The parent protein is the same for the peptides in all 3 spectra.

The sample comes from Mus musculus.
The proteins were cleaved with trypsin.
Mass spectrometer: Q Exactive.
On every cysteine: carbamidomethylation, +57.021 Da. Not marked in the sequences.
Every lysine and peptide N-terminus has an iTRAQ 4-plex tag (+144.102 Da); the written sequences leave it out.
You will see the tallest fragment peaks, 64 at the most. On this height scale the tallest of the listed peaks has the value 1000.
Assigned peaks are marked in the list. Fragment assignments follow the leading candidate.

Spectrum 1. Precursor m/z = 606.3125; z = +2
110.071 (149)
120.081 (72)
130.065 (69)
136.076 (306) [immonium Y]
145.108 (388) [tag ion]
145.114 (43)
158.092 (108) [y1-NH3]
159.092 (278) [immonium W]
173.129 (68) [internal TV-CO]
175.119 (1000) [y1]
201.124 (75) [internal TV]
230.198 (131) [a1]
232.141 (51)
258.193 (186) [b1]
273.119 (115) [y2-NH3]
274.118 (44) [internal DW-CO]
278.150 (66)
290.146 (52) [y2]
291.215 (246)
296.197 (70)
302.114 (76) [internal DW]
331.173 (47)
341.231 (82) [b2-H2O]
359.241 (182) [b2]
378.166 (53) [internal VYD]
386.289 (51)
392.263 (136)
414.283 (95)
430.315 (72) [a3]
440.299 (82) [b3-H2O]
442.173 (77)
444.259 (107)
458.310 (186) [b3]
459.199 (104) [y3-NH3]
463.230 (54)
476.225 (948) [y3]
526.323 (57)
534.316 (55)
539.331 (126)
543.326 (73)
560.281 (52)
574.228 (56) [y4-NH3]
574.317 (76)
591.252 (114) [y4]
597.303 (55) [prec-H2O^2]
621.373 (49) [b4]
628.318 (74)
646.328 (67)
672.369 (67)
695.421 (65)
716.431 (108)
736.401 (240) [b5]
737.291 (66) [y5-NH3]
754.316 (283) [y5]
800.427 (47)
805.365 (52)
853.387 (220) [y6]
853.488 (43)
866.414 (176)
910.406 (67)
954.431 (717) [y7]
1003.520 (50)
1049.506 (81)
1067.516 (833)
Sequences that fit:
- LTVYDWDR: 0.99

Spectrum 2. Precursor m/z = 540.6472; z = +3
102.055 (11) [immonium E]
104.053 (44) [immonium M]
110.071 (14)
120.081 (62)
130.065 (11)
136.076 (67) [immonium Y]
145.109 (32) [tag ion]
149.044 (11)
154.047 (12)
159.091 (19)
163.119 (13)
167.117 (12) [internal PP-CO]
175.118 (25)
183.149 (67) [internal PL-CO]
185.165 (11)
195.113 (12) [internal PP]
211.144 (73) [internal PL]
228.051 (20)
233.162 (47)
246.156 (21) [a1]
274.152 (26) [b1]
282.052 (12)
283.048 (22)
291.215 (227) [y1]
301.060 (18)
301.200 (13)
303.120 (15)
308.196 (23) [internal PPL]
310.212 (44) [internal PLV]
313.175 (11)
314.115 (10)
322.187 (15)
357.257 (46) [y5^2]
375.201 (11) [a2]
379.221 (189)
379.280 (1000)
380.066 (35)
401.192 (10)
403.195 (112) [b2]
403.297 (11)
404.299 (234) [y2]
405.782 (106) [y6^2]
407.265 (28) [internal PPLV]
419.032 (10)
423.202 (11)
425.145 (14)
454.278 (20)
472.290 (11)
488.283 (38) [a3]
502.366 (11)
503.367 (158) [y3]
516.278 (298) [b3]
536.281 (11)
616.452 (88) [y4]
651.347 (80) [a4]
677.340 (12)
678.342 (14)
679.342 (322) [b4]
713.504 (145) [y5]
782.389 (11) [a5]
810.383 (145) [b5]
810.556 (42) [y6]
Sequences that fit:
- EELYMPPLVIK: 0.99

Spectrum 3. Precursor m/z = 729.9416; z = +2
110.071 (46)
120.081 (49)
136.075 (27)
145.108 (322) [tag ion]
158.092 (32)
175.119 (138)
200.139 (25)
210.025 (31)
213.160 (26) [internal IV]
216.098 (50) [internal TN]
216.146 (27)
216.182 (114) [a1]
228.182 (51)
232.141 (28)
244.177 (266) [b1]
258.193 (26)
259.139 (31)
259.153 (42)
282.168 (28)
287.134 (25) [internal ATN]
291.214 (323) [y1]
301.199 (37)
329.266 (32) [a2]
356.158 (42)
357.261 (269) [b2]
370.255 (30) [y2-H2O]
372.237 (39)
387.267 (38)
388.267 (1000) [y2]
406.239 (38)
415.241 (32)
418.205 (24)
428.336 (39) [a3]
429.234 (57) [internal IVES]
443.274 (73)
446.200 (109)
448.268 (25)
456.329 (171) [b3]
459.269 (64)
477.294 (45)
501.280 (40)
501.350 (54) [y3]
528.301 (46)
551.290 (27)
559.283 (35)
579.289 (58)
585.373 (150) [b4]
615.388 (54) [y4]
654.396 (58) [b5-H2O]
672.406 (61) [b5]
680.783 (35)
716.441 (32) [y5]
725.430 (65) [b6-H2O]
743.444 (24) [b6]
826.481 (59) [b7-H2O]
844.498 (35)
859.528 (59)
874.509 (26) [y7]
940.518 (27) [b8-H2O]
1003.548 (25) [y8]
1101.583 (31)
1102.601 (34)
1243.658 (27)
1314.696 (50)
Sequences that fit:
- VIVESATNIPK: 0.99

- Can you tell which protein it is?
  Myoferlin (Myof, Q69ZN7).